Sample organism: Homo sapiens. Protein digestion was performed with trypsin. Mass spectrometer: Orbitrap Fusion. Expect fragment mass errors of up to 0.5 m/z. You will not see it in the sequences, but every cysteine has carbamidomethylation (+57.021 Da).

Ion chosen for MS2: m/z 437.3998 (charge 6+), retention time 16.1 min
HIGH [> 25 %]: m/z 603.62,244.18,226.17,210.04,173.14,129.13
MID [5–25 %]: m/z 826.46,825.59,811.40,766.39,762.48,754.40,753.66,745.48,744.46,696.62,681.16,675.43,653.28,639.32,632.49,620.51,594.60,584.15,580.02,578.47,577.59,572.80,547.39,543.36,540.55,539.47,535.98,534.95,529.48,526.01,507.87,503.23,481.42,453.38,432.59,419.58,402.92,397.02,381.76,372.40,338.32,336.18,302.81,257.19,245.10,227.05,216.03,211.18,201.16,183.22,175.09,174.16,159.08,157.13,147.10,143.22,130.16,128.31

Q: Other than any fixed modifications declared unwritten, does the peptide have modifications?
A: No, there is none to report.

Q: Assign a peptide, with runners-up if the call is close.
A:
- SLNEEAVKKDNSVHWERPQKPK 0.99

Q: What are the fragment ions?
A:
129.13: y1-H2O
147.10: y1
159.08: imm W
173.14: a2
201.16: b2
226.17: y2-H2O
244.18: y2
372.40: y3
603.62: y9++
696.62: y11++
753.66: y12++ or y6
811.40: y13++

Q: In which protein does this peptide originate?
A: Alpha-2-macroglobulin (A2M, P01023), residues 1169 to 1190.

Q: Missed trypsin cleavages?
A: 2: after K8 and K9.

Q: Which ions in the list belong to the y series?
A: y1, y2, y3, y9, y11 and y13.

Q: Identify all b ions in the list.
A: b2.